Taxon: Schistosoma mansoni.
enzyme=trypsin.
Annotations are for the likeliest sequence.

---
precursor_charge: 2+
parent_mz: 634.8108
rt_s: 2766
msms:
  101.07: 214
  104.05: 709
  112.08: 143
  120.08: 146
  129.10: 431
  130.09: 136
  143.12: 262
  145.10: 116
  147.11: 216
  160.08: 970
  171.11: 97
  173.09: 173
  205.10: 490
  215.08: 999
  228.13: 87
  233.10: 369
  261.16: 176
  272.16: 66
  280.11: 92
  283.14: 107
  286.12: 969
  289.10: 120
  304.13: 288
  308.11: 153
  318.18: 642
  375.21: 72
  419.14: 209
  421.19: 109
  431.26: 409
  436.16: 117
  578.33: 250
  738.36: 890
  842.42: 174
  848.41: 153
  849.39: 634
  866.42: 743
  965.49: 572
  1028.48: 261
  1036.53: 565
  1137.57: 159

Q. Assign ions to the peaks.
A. y1 +K at 147.11 | y2 +N at 261.16 | y3 +G at 318.18 | y4 +I at 431.26 | y5 +F at 578.33 | y6 +C(cam) at 738.36 | y7 +Q at 866.42 | y8 +V at 965.49 | y9 +A at 1036.53 | y10 +T at 1137.57 | b2 +MT at 233.10 | b3 +A at 304.13 | y1-H2O at 129.10 | y1-NH3 at 130.09 | y7-NH3 at 849.39 | b2-H2O at 215.08 | b3-H2O at 286.12 | a2 at 205.10 | internal AV-CO at 143.12 | internal TA-CO at 145.10 | internal AV at 171.11 | internal TA at 173.09 | internal VQ at 228.13 | internal TAV at 272.16 | internal C(cam)F-CO at 280.11 | internal QC(cam) at 289.10 | internal C(cam)F at 308.11 | internal C(cam)FI at 421.19 | internal QC(cam)F at 436.16 | imm. Q at 101.07 | imm. M at 104.05 | imm. F at 120.08

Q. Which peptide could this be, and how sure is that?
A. MTAVQC(cam)FIGNK, probability 99%

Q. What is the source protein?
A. Calcium-transporting ATPase (A0A5K4F3X6), residues 472 to 482 (shared; other genes: 2).